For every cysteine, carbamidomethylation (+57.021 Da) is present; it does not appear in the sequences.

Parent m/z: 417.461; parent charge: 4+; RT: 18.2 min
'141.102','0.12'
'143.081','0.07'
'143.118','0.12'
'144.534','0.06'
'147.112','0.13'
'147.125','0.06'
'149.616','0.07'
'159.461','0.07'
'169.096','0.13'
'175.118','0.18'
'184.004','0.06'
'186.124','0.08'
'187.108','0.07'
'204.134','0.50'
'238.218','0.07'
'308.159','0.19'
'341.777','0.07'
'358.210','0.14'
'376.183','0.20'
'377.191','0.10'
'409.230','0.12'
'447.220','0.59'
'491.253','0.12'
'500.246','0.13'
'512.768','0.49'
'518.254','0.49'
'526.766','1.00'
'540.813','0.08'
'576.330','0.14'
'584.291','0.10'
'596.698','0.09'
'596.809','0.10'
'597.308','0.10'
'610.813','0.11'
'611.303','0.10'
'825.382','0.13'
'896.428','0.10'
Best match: KAEGGGGGGRPGAPAAGDGK (highly likely, 90%)
Modifications: none
Molecular formula: C67H111N25O25
Share of listed intensity explained: 62%
Bond coverage: 8 of 19
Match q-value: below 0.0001
Species: Homo sapiens
Measured neutral mass: 1665.815 Da
Fragment assignments: 526.766 = b13++, 447.220 = y5+, 204.134 = y2+, 518.254 = y6+, 376.183 = y4+, 308.159 = y7++, 500.246 = b6+, 169.096 = int(AP), 147.112 = y1+, 141.102 = int(AP-CO), 491.253 = b12++, 610.813 = b15++, 584.291 = y14++, 186.124 = y2-H2O+, 143.081 = int(AA), 187.108 = y2-NH3+

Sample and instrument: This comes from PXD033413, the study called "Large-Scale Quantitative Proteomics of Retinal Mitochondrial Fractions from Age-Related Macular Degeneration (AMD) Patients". Biological source: Homo sapiens. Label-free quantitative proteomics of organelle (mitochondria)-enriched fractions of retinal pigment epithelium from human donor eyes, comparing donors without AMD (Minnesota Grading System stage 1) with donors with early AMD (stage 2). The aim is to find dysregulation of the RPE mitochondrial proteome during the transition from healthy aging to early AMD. Sample conditions: material: retinal pigment epithelium, organelle-enriched fraction; clinical group: early AMD (Minnesota Grading System stage 2). The proteins had been digested by trypsin. MS instrument: Orbitrap Fusion Lumos.